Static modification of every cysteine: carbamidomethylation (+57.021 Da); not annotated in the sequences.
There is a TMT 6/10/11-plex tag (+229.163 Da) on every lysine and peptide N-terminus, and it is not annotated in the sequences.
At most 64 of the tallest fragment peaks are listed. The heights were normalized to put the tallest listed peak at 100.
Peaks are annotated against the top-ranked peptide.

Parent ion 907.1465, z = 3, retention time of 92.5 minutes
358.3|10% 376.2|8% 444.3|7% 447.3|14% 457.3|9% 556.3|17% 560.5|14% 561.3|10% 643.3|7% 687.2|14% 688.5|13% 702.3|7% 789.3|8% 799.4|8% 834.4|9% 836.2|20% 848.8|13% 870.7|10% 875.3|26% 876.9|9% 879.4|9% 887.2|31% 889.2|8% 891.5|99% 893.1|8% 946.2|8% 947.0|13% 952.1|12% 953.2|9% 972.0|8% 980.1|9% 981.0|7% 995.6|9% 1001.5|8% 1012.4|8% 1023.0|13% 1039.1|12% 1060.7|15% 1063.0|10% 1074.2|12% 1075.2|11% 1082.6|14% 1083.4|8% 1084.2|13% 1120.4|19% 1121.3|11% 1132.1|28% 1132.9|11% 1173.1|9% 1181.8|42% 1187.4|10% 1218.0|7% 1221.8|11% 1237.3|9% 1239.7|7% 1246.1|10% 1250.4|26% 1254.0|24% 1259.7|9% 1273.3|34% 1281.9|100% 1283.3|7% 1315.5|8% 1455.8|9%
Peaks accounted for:
| m/z | ion |
|---|---|
| 444.3 | y3 +LRR |
| 799.4 | y6 +IIE |
| 887.2 | y14++ |
| 995.6 | y16++ +SE |
| 1039.1 | y17++ +S |
| 1082.6 | y18++ +S |
| 1132.1 | y19++ +V |
| 1181.8 | y20++ +V |
| 358.3 | b1 +Q |
| 457.3 | b2 +V |
| 556.3 | b3 +V |
| 643.3 | b4 +S |
| 1315.5 | b10 |
| 1273.3 | b20++ |
| 952.1 | y15++ or b15-H2O++ |
Assignment: QVVSSSEQLQSCQTEIIELRR
Estimated probability: 99%
PTMs: only the fixed ones
Precursor mass error: +0.1 ppm
Intensity explained: 26%
Measured neutral mass: 2718.418 Da

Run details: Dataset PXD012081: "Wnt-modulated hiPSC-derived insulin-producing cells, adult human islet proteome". Sample: Homo sapiens. Sample details: run type: fraction series; material: hiPSC-derived pancreatic endocrine cells and adult pancreatic islets (mixed in TMT pool); extract: basic pH reversed-phase peptide fraction. The enzyme used for digestion was trypsin. Instrument used: Orbitrap Fusion. Fragmentation used: CID. Fragment m/z values are accurate only to about 0.5.